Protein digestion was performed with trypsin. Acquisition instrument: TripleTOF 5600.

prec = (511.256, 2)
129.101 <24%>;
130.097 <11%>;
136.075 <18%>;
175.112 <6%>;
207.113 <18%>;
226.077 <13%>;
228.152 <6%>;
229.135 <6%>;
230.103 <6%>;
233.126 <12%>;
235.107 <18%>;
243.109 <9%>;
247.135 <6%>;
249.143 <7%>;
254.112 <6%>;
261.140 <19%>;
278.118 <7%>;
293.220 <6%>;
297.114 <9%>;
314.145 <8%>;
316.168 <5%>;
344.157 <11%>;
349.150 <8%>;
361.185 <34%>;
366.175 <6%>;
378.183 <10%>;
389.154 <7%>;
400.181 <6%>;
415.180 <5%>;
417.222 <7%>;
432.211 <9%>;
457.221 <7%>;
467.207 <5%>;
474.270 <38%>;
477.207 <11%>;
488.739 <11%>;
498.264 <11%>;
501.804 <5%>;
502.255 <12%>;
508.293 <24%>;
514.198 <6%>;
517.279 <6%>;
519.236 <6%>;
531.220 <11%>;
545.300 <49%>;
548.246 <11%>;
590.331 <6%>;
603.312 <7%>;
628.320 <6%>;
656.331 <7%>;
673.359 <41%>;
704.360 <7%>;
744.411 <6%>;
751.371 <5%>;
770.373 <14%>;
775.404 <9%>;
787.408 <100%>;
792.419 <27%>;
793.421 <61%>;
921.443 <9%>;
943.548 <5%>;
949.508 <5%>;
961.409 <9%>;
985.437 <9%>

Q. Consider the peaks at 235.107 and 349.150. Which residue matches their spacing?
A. A residue mass of 114.043, that of asparagine (N), matches the observed gap of 114.043.

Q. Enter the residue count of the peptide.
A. 9 residues in total.

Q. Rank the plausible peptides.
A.
#1 AYNQALGER, 99%

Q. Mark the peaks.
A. 361.185 = y3, 474.270 = y4, 545.300 = y5, 673.359 = y6, 787.408 = y7, 235.107 = b2, 349.150 = b3, 477.207 = b4, 548.246 = b5, 344.157 = y3-NH3, 656.331 = y6-NH3, 770.373 = y7-NH3, 531.220 = b5-NH3, 207.113 = a2, 502.255 = parent-H2O(2+), 243.109 = int NQ, 314.145 = int NQA, 136.075 = imm. Y

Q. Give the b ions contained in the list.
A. b2, b3, b4 and b5.